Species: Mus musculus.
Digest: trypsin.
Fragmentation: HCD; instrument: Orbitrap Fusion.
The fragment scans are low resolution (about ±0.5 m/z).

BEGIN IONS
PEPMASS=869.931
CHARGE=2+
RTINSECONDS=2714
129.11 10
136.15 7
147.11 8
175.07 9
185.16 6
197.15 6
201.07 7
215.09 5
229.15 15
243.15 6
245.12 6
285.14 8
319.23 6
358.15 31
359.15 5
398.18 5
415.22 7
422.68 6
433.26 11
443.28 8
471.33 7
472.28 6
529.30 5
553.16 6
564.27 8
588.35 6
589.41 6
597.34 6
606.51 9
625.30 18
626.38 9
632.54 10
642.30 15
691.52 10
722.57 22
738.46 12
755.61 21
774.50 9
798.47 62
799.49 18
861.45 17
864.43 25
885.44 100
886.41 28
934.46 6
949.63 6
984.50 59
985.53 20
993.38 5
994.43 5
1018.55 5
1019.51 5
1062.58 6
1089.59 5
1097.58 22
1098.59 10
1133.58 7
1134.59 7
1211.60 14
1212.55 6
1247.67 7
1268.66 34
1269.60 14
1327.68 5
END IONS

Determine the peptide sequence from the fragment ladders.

The precursor m/z of 869.931 at charge 2+ translates to a neutral mass of 1737.847 Da.

y ions, from the C-terminus, starting at water plus a proton (19.018):
y1 175.07: +156.05 = R
y3 319.23: +144.16 = maybe G + S; order not shown
y4 433.26: +114.03 = N
y5 564.27: +131.01 = M
y ion 798.47: +234.20 = a gap of unknown composition
y ion 885.44: +86.97 = S
y ion 984.50: +99.06 = V
y ion 1097.58: +113.08 = L/I
y ion 1211.60: +114.02 = N
y ion 1268.66: +57.06 = G
Interval from the last y ion to the full peptide (MH+): 470.19 = a gap of unknown composition

Stepping through the b ions from the N-terminus, beginning from a proton (1.007):
b2 229.15: +228.14 = maybe D + L/I, or E + V, or M + P, or N + N; order not shown
b3 358.15: +129.00 = E
b4 471.33: +113.18 = L/I
b6 642.30: +170.97 = maybe G + N; order not shown

Together the steps give (228.14 Da)ELGNLVS(234.20 Da)MN(144.16 Da)R, with each open stretch written as its mass. Any L could be I.

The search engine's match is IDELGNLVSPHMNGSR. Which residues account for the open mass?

ID accounts for the 228.14 gap (calc. 228.111).
PH accounts for the 234.20 gap (calc. 234.112).
GS accounts for the 144.16 gap (calc. 144.053).
The whole peptide comes to 1737.847 Da, against 1737.847 measured.

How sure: 99%
Labelled peaks: y8 (885.44), y7 (798.47), y9 (984.50), y12 (1268.66), b3 (358.15), y8 13C (886.41), y10 (1097.58), b7 or y14²⁺ (755.61), y9 13C (985.53), y7 13C (799.49), b6-NH3 (625.30), b2 (229.15), b6 (642.30), y11 (1211.60), y12 13C (1269.60), b7-NH3 (738.46), y4 (433.26), y13²⁺ (691.52), y10 13C (1098.59), y1 (175.07), b6-NH3 13C (626.38), y11²⁺ (606.51), y5 (564.27), b4 (471.33), y4-H2O (415.22), a2 (201.07), y2-NH3 (245.12), y3 (319.23), b11²⁺ (588.35), y11-H2O²⁺ (597.34), y11 13C (1212.55), b3 13C (359.15)